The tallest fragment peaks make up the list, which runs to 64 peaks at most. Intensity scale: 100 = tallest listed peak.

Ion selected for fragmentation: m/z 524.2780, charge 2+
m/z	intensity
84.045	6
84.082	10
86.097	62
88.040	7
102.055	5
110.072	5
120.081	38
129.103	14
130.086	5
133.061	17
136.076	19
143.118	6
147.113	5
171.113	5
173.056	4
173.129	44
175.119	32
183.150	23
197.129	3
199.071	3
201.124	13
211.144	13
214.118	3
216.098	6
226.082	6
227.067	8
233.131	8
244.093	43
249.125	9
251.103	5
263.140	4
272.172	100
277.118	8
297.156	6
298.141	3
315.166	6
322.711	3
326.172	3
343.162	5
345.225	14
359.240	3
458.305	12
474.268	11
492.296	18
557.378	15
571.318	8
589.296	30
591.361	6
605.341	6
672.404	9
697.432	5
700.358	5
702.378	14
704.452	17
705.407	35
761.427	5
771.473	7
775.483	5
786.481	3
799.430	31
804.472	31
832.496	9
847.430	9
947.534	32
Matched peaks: {"y1": 175.12, "y2": 272.17, "y5": 571.32, "y6": 700.36, "y7": 847.43, "b2": 201.12, "a2": 173.13, "immonium E-H2O": 84.05, "immonium L/I": 86.10, "immonium D": 88.04, "immonium E": 102.06, "immonium F": 120.08}
Top hit: SIFELADPR - medium, 80%
Measured neutral mass: 1046.541 Da

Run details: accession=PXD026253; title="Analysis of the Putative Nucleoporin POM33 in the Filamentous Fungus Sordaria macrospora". Species: Sordaria macrospora. The study asks which proteins interact with the putative nucleoporin POM33 in Sordaria macrospora, and whether it anchors the STRIPAK complex. TagRFP-T pulldowns from a POM33-TagRFP-T complemented deletion strain were compared with a free TagRFP-T control strain, with three biological replicates in two independent experiments, followed by label-free quantification. Sample details: material: mycelium; medium: biomalt maize medium (BMM), liquid; time: 3 days growth; extract: anti-TagRFP-T pulldown, in-gel tryptic digest. Proteins were proteolysed with trypsin. Instrument used: Q Exactive HF. Charge deconvolution was applied to those fragments whose charge was readable.